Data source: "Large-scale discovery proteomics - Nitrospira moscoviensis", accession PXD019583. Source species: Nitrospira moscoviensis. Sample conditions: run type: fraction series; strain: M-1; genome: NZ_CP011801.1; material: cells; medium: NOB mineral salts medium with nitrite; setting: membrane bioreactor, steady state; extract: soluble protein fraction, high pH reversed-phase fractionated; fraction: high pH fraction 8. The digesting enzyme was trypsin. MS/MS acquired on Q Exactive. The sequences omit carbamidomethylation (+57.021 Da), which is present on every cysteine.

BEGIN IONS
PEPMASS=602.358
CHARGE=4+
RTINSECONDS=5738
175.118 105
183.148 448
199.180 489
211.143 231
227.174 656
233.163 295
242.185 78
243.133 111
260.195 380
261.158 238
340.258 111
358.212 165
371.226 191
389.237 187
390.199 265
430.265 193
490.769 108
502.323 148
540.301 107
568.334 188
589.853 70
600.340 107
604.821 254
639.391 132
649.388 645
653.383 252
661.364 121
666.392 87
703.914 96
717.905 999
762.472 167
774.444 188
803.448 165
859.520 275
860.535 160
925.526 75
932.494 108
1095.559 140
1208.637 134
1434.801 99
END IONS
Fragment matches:
| m/z | ion |
|---|---|
| 260.195 | y2 |
| 389.237 | y3 |
| 502.323 | y4 |
| 649.388 | y5 |
| 762.472 | y6 |
| 859.520 | y7 |
| 430.265 | y7^2 |
| 227.174 | b2 |
| 340.258 | b3 |
| 925.526 | b7 |
| 568.334 | b9^2 |
| 653.383 | b11^2 |
| 1434.801 | b12 |
| 717.905 | b12^2 |
| 774.444 | b13^2 |
| 242.185 | y2-H2O |
| 371.226 | y3-H2O |
| 199.180 | a2 |
| 183.148 | int. PI-CO |
| 211.143 | int. PI |
| 233.163 | int. IF-CO |
| 243.133 | int. EL |
| 261.158 | int. IF |
| 358.212 | int. PIF |
| 390.199 | int. FIE |
Ranked matches: {"ILIYEHRPIAVELPIFIELK": 0.99}
Elemental formula: C117H188N26O28 | Monoisotopic mass: 2405.4086 Da | Intensity explained: 79% | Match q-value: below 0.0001 | From protein: Elongation factor P (efp, A0A0K2GC09) | Taxon: Nitrospira moscoviensis